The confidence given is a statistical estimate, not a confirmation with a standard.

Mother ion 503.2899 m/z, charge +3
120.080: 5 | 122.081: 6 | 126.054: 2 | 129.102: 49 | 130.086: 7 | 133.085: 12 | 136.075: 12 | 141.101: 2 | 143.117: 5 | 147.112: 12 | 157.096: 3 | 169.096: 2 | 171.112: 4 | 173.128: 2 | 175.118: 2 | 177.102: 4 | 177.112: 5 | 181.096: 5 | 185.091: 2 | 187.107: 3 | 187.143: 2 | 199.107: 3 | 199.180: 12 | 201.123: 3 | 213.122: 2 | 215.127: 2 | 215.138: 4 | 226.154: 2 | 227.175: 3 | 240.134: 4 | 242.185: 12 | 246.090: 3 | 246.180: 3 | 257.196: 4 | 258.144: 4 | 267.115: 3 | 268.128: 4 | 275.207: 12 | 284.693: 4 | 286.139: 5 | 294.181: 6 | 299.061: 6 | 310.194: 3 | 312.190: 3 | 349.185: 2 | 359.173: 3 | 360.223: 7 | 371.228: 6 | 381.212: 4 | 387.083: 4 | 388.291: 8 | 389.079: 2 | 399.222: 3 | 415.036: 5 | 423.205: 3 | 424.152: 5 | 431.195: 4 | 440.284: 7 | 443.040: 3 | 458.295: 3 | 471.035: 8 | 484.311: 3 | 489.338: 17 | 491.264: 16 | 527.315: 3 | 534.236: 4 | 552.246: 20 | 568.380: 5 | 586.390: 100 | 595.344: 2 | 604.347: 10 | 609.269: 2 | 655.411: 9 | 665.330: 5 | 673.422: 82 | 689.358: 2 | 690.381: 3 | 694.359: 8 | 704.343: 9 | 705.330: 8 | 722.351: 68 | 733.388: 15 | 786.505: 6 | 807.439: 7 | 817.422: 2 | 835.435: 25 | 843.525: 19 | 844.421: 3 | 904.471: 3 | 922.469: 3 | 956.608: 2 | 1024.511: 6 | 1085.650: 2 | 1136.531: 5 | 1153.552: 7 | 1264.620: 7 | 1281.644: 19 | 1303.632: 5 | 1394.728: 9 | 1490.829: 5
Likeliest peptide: KYMELGISPTIKK
Reliability: very high
Chemical formula: C69H118N16O19S; Explained intensity: 72%; Bond coverage: 11 of 12; Protein: Inactive serine protease 35 (PRSS35, Q8N3Z0); Protein's organism: Homo sapiens
Explained peaks:
  129.102 y1-18
  130.086 y1-17
  136.075 immonium Y
  143.117 int LG-28
  147.112 y1
  157.096 int SP-28
  171.112 int LG
  173.128 int IS-28
  181.096 int PT-18
  185.091 int SP
  187.143 int TI-28
  199.107 int PT
  201.123 int IS
  215.138 int TI
  240.134 int GIS-18
  242.185 int IK
  257.196 y2-18
  258.144 int GIS
  268.128 int SPT-18
  275.207 y2
  284.693 y5-18^2+
  286.139 int SPT
  294.181 int PTI-18
  312.190 int PTI
  371.228 int LGIS
  388.291 y3
  399.222 int ISPT
  423.205 b3
  424.152 int YME
  431.195 int MELG
  440.284 int PTIK
  489.338 y4
  534.236 b4-18
  552.246 b4
  568.380 y5-18
  586.390 y5
  655.411 y6-18
  665.330 b5
  673.422 y6
  690.381 y12^2+
  694.359 a6
  704.343 b6-18
  705.330 b6-17
  722.351 b6
  786.505 y7
  807.439 a7
  817.422 b7-18
  835.435 b7
  843.525 y8
  922.469 b8
  956.608 y9
  1085.650 y10
Looks chimeric with: LLKEYQELMNVK, 3+, precursor 503.28. Ions: b2 227.175, y2 246.180, y3 360.223, b4 484.311, y4 491.264, y5 604.347, y6 733.388, b7 904.471, y8 1024.511, y9 1153.552, y10 1281.644, y11 1394.728

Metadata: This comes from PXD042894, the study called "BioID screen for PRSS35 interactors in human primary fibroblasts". Sample origin: Homo sapiens. The sample: strain: primary fibroblasts; material: cells; genotype: doxycycline-inducible PRSS35-BirA-HA; treatment: doxycycline + biotin; dose: 20 ng/ml doxycycline, 50 uM biotin; time: 16 h pre-treatment then 24 h with biotin; extract: streptavidin pull-down of biotinylated proteins. Enzymatic digestion was performed using trypsin. The instrument in this experiment was Q Exactive HF.